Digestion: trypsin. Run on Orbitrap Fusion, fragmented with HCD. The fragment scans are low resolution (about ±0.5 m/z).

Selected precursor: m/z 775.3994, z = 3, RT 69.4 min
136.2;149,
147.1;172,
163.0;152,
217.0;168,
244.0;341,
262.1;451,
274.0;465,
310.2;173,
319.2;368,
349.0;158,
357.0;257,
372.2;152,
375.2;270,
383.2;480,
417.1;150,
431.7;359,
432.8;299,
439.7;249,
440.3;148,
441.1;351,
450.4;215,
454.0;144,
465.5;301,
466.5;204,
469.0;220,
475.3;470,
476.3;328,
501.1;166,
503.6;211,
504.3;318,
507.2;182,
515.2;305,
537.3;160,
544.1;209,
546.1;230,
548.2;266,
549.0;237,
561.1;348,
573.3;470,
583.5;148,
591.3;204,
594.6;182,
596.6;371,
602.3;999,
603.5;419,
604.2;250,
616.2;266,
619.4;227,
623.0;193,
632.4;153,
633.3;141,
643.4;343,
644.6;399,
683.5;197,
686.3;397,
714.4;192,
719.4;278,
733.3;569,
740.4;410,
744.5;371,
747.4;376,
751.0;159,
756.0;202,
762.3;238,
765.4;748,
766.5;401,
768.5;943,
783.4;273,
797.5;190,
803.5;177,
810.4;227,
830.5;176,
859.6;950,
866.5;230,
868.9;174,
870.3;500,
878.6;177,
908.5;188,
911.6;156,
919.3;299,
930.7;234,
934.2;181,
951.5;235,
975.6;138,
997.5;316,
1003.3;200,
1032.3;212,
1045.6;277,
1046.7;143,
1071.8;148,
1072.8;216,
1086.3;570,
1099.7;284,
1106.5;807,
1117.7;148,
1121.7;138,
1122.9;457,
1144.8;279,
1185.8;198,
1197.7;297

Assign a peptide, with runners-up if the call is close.
1) HDIVTAQLADGSADAGSIVQLSR: 0.99

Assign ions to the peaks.
* 262.1 = y2
* 319.2 = b6²⁺
* 375.2 = y3
* 383.2 = b7²⁺
* 439.7 = b8²⁺
* 475.3 = b9²⁺
* 561.1 = b11²⁺
* 602.3 = y5 or y12²⁺
* 619.4 = b6-H2O
* 733.3 = b15²⁺
* 747.4 = b7-H2O
* 765.4 = b7
* 766.5 = b7 M+1
* 859.6 = y8
* 878.6 = b8
* 911.6 = b19²⁺
* 930.7 = y9 or y19²⁺
* 975.6 = b20²⁺
* 1032.3 = b21²⁺
* 1045.6 = y10
* 1046.7 = y10 M+1
* 1121.7 = b11

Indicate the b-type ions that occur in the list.
b6, b7, b8, b9, b11, b15, b19, b20 and b21.

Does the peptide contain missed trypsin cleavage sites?
It has none.

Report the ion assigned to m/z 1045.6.
The signal at m/z 1045.6 is annotated y10: the last 10 residues (DAGSIVQLSR), charge 1+.

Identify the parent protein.
Peptide chain release factor 1 (prfA, A9W1A4), residues 16 to 38.